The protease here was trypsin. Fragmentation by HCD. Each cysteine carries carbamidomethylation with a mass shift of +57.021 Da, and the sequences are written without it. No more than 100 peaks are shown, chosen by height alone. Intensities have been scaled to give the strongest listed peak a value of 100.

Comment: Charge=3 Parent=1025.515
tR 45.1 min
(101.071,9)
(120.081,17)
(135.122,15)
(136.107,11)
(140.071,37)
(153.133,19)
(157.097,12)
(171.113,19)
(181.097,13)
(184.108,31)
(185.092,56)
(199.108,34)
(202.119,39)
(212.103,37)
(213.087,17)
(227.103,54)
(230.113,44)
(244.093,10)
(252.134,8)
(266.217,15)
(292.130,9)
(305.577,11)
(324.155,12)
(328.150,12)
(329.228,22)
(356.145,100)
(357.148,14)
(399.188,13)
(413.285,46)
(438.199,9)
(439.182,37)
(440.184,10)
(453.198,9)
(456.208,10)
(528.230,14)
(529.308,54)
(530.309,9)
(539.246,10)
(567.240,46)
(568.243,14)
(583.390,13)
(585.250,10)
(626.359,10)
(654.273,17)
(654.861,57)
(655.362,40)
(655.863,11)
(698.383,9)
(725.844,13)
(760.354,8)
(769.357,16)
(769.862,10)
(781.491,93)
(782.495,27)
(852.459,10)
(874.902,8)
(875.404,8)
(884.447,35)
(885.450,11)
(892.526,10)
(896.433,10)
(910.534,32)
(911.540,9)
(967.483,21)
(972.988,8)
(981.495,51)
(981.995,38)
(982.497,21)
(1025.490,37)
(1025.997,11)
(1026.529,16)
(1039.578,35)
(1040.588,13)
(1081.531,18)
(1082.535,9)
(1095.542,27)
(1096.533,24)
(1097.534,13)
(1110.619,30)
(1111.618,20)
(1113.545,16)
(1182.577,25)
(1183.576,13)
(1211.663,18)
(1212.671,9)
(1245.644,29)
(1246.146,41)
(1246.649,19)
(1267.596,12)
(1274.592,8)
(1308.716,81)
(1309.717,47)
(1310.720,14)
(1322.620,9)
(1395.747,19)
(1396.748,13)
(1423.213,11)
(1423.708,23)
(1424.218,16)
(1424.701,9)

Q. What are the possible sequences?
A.
#1 QTPEEPPK[Label:13C(6)]EAPPEDQSPTAEEPTGIFLK[Label:13C(6)] (98%)

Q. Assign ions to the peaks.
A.
a1	101.071
imm. F	120.081
y1-H2O	135.122
y1-NH3	136.107
y1	153.133
int(SP-CO)	157.097
int(GI)	171.113
int(TP-H2O)	181.097
int(SP)	185.092
int(TP)	199.108
a2	202.119
b2-H2O	212.103
b2-NH3	213.087
int(PE)	227.103
b2	230.113
int(DQ)	244.093
y2	266.217
int(EPP)	324.155
int(TPE)	328.150
int(PPK[Label:13C(6)])	329.228
int(PEE)	356.145
int(PEE) iso1	357.148
int(PTAE)	399.188
y3	413.285
b4-H2O	438.199
b4-NH3	439.182
b4-NH3 iso1	440.184
int(PEEP)	453.198
b4	456.208
int(PTAEE)	528.230
int(PPK[Label:13C(6)]EA)	529.308
int(PPK[Label:13C(6)]EA) iso1	530.309
b5-H2O	567.240
b5-H2O iso1	568.243
y5	583.390
b5	585.250
int(PPK[Label:13C(6)]EAP)	626.359
int(PPEDQS)	654.273
y12^2	654.861
y12^2 iso1	655.362
y12^2 iso2	655.863
y13^2	698.383
y7	781.491
y7 iso1	782.495
b16-H2O^2	874.902
b16-H2O^2 iso1	875.404
y16^2	884.447
y8-H2O	892.526
y8	910.534
y8 iso1	911.540
y18^2	981.495
y18^2 iso1	981.995
y18^2 iso2	982.497
y9	1039.578
y9 iso1	1040.588
y20^2	1081.531
b10-H2O	1095.542
y10	1110.619
y10 iso1	1111.618
b10	1113.545
y11	1211.663
y11 iso1	1212.671
y23^2	1245.644
y23^2 iso1	1246.146
y23^2 iso2	1246.649
y12	1308.716
y12 iso1	1309.717
y12 iso2	1310.720
b25-H2O^2	1322.620
y13	1395.747
y13 iso1	1396.748
y26^2	1423.213
y26^2 iso1	1423.708
y26^2 iso2	1424.218

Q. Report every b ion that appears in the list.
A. b2, b4, b5 and b10.